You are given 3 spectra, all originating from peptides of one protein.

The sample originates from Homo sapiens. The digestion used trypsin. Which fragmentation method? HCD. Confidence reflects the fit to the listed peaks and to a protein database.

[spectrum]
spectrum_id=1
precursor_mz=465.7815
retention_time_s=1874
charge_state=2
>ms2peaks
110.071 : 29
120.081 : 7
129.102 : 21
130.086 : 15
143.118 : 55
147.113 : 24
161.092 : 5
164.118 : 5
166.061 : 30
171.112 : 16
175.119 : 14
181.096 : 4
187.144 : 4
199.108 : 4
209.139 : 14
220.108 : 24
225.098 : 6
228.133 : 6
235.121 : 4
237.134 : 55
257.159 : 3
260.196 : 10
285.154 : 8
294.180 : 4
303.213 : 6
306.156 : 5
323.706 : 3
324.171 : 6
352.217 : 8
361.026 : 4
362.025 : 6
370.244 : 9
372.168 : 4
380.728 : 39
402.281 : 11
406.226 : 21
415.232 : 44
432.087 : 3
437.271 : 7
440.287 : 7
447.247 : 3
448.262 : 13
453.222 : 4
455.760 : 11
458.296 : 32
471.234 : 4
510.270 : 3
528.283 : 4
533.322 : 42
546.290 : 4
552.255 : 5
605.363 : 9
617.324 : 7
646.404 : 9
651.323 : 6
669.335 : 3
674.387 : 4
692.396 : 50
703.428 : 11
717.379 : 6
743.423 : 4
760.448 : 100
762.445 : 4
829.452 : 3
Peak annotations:
- a2, 143.118
- b2, 171.112
- y1, 175.119
- b3, 228.133
- a4, 257.159
- b4, 285.154
- y2, 303.213
- y5^2+, 323.706
- y6^2+, 352.217
- y7^2+, 380.728
- y3, 402.281
- y8^2+, 437.271
- y4, 533.322
- y5, 646.404
- y6, 703.428
- y7-NH3, 743.423
- y7, 760.448
Putative peptide: GLGGIMVKR
Reliability: confident, 99%

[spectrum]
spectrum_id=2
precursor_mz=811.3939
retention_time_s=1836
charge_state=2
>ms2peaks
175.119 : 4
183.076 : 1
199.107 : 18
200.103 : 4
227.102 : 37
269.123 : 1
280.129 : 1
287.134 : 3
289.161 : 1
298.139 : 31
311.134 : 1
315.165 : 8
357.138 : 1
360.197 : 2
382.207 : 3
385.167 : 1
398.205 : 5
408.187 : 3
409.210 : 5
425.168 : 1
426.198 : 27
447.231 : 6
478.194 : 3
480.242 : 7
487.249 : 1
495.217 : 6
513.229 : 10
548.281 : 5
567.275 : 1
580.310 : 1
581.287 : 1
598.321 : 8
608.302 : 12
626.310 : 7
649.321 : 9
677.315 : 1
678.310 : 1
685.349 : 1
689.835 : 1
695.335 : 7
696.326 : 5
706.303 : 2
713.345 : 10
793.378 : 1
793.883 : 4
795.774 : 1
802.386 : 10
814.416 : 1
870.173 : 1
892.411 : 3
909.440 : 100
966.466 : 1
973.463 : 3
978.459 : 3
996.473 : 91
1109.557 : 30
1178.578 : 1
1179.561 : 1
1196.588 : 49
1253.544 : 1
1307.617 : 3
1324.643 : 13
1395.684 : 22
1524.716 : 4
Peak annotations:
- y1, 175.119
- a2, 199.107
- internal-AQ, 200.103
- b2, 227.102
- internal-AQS-H2O, 269.123
- b3-H2O, 280.129
- internal-AQS, 287.134
- y2, 289.161
- b3, 298.139
- y3, 360.197
- a4, 398.205
- b4-H2O, 408.187
- b4, 426.198
- y4, 447.231
- b5-H2O, 495.217
- b5, 513.229
- y5, 548.281
- a6, 598.321
- b6-H2O, 608.302
- b6, 626.310
- y6, 649.321
- a7, 685.349
- y13-NH3^2+, 689.835
- b7-H2O, 695.335
- b7, 713.345
- b8-NH3, 793.378
- parent-H2O^2+, 802.386
- y8-NH3, 892.411
- y8, 909.440
- b9, 973.463
- y9-H2O, 978.459
- y9, 996.473
- y10, 1109.557
- y11-H2O, 1178.578
- y11-NH3, 1179.561
- y11, 1196.588
- y12-NH3, 1307.617
- y12, 1324.643
- y13, 1395.684
- y14, 1524.716
Putative peptide: PEAQSLSPYTTSANR
Reliability: confident, 99%

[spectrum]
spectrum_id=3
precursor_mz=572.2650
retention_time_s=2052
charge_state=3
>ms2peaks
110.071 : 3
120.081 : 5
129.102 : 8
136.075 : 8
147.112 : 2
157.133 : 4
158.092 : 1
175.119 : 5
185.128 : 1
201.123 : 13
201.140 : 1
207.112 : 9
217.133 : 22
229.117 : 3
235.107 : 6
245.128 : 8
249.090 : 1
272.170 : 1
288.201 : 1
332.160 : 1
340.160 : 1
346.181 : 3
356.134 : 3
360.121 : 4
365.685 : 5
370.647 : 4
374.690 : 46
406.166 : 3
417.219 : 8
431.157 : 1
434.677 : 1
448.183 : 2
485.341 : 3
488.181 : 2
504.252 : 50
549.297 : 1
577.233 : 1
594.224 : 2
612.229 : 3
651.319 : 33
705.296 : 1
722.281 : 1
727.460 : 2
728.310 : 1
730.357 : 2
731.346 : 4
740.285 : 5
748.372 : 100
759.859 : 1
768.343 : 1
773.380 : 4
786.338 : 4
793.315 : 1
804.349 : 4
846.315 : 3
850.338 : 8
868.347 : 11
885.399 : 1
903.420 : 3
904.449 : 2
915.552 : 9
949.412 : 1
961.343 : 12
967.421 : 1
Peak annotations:
- imm(F), 120.081
- imm(Y), 136.075
- y1-NH3, 158.092
- y1, 175.119
- a2, 207.112
- internal-PF-CO, 217.133
- b2, 235.107
- internal-PF, 245.128
- internal-TM(ox), 249.090
- internal-PFS, 332.160
- y3, 346.181
- y7-H2O^2+, 365.685
- y7^2+, 374.690
- y4, 417.219
- y5, 504.252
- b5-H2O, 594.224
- b5, 612.229
- y6, 651.319
- b7-H2O, 722.281
- y7-H2O, 730.357
- y7-NH3, 731.346
- b7, 740.285
- y7, 748.372
- b8-H2O, 793.315
- b9-CH4SO, 804.349
- b9-H2O, 850.338
- b9, 868.347
- b10-CH4SO, 903.420
- b10-H2O, 949.412
- b10, 967.421
Putative peptide: AYETM(ox)AGAGVPFSANGR
Reliability: confident, 99%

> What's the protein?
Metastasis-associated protein MTA2 (MTA2, O94776).

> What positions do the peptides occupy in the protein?
PEAQSLSPYTTSANR (429-443), GLGGIMVKR (552-560), AYETMAGAGVPFSANGR (561-577).

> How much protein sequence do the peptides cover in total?
41 of 668 residues, which is 6%.